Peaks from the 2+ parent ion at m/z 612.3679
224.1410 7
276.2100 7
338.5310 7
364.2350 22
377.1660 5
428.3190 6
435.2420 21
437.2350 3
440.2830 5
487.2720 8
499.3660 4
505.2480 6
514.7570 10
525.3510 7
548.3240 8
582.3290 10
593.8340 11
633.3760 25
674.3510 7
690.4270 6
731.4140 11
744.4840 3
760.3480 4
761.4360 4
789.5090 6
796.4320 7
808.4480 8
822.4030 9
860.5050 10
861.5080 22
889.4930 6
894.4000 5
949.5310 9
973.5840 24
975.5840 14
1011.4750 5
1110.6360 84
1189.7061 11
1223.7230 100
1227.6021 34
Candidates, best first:
- LHIVQVVC(+57.02)KK (confidence 99%)
Modified residues: carbamidomethylation on C8 | Theoretical neutral mass: 1222.7220 Da | Mass error: -0.6 ppm | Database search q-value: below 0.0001 | Protein: Chloride intracellular channel protein 1 (CLIC1, O00299) | Residues: 184-193 | Precursor neutral mass: 1222.721 Da | Residues whose order the peaks leave open: none
Peak assignments: {"b3": 364.2350, "y3": 435.2420, "internal-VVC(+57.02)K": 487.2720, "y5": 633.3760, "b6": 690.4270, "y6": 761.4360, "b7": 789.5090, "y7": 860.5050, "b8": 949.5310, "y8": 973.5840, "y9": 1110.6360}

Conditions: Origin (species): Homo sapiens. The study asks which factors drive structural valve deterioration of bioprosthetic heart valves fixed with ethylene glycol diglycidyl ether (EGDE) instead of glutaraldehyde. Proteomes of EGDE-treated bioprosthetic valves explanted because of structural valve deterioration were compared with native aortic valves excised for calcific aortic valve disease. The digest was prepared with trypsin. Tandem mass spectra were obtained on maXis.